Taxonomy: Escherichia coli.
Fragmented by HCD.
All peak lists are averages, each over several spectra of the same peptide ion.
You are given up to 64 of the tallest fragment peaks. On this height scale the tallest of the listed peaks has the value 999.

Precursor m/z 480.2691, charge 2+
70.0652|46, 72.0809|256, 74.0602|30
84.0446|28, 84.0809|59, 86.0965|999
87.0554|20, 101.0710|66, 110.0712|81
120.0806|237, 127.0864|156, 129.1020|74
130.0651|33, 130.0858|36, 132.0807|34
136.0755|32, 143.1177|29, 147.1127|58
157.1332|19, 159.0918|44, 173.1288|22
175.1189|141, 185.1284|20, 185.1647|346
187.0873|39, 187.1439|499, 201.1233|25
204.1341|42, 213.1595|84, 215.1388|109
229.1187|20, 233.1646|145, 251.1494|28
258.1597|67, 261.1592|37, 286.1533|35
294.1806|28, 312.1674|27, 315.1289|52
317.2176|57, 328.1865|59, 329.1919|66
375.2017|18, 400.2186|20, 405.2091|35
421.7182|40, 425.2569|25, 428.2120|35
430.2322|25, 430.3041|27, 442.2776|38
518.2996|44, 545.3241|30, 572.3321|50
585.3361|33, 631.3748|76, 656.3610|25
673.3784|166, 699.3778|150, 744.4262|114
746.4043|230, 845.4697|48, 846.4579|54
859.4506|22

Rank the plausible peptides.
* LFNE[+14.0157]LGPR: high

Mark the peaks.
175.1189 y1, 329.1919 y3, 442.2776 y4, 585.3361 y5, 699.3778 y6, 261.1592 b2, 375.2017 b3, 312.1674 y3-NH3, 233.1646 a2, 428.2120 internal NE[+14.0157]LG, 70.0652 imm. P, 86.0965 imm. L/I, 87.0554 imm. N, 120.0806 imm. F

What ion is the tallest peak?
What appears at m/z 86.0965 is imm. L/I, namely the immonium ion of leucine or isoleucine.

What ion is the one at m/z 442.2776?
The ion y4 accounts for m/z 442.2776: the last 4 residues (LGPR), charge 1+.

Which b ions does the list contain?
b2 and b3.

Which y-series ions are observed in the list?
y1, y3, y4, y5 and y6.